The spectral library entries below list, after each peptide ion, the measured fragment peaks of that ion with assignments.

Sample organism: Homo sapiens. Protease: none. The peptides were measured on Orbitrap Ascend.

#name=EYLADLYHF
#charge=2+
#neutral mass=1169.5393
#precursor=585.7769
| m/e | int | label |
| --- | --- | --- |
| 110.071 | 15 | immonium H |
| 120.081 | 27 | immonium F |
| 129.102 | 5 |  |
| 133.086 | 22 |  |
| 135.036 | 5 |  |
| 136.076 | 35 | immonium Y |
| 159.092 | 5 |  |
| 166.086 | 6 | y1 |
| 177.112 | 7 |  |
| 188.071 | 6 |  |
| 195.124 | 6 |  |
| 225.113 | 5 |  |
| 233.165 | 7 |  |
| 247.108 | 27 |  |
| 249.160 | 6 |  |
| 250.119 | 12 |  |
| 265.118 | 56 | a2 |
| 275.103 | 9 | b2-H2O |
| 283.145 | 6 |  |
| 285.134 | 6 | y2-H2O |
| 293.114 | 14 | b2 |
| 300.156 | 10 | int(LAD) |
| 301.129 | 8 | int(YH) |
| 303.145 | 64 | y2 |
| 360.193 | 7 |  |
| 388.186 | 21 | b3-H2O |
| 466.208 | 13 | y3 |
| 511.246 | 5 |  |
| 529.241 | 10 | int(DLYH) |
| 550.279 | 6 |  |
| 572.281 | 7 |  |
| 579.294 | 14 | y4 |
| 600.279 | 20 |  |
| 694.319 | 58 | y5 |
| 713.363 | 8 |  |
| 747.347 | 6 | y6-H2O |
| 765.357 | 100 | y6 |
| 807.197 | 5 |  |
| 859.331 | 7 |  |
| 878.443 | 50 | y7 |
Est. probability: 0.99

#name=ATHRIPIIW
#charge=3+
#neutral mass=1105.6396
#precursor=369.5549
| m/e | int | label |
| --- | --- | --- |
| 110.071 | 13 | immonium H |
| 113.060 | 6 |  |
| 120.081 | 14 |  |
| 123.080 | 6 |  |
| 129.055 | 6 |  |
| 129.102 | 6 |  |
| 133.086 | 40 |  |
| 139.076 | 10 |  |
| 146.060 | 16 |  |
| 149.045 | 41 |  |
| 159.092 | 18 | immonium W |
| 177.112 | 11 |  |
| 188.071 | 100 |  |
| 191.091 | 7 |  |
| 205.097 | 11 | y1 |
| 221.117 | 6 |  |
| 259.123 | 14 |  |
| 261.132 | 7 |  |
| 271.133 | 20 |  |
| 276.175 | 10 |  |
| 281.051 | 31 |  |
| 290.172 | 17 | b5++ |
| 295.201 | 9 |  |
| 299.062 | 9 |  |
| 308.172 | 8 |  |
| 315.159 | 6 |  |
| 317.176 | 7 |  |
| 327.078 | 17 |  |
| 333.132 | 6 |  |
| 333.171 | 7 |  |
| 335.150 | 7 |  |
| 351.143 | 8 |  |
| 351.177 | 8 |  |
| 381.242 | 18 |  |
| 466.252 | 11 | b4 |
| 534.338 | 7 |  |
| 579.336 | 28 | b5 |
| 676.391 | 38 | b6 |
| 761.481 | 41 | a7 |
| 789.475 | 49 | b7 |
Est. probability: 0.99